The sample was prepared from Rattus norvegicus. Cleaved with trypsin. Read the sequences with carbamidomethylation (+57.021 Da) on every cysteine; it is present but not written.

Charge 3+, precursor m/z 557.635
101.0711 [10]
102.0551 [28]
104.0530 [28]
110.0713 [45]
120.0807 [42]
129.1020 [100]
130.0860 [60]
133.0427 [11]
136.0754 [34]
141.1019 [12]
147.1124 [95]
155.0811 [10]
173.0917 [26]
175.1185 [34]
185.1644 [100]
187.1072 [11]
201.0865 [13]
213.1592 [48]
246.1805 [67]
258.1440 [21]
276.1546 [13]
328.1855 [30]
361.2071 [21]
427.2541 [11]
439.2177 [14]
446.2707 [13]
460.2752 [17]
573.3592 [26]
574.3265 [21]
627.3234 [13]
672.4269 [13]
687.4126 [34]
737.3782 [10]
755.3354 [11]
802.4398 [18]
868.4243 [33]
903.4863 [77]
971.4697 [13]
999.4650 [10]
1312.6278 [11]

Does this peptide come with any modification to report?
No, there is none to report.

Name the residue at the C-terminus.
Lysine, written K.

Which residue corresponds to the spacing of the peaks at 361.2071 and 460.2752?
The peaks are 99.0681 apart, matching valine (V) with residue mass 99.0684.

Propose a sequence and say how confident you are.
IGERPNSNMVIVDVK (99%)

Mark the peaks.
102.0551 E immonium | 104.0530 M immonium | 129.1020 y_1-H2O+ | 130.0860 y_1-NH3+ | 147.1124 y_1+ | 246.1805 y_2+ | 328.1855 internal IVD | 361.2071 y_3+ | 427.2541 internal VIVD | 460.2752 y_4+ | 573.3592 y_5+ | 672.4269 y_6+ | 868.4243 b_8+ | 971.4697 a_9+ | 999.4650 b_9+

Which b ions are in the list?
b8 and b9.

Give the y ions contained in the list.
y1, y2, y3, y4, y5 and y6.

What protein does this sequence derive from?
Alpha-1-macroglobulin (A1m, Q63041), residues 1394 to 1408 (not unique: other genes encoding it, 1).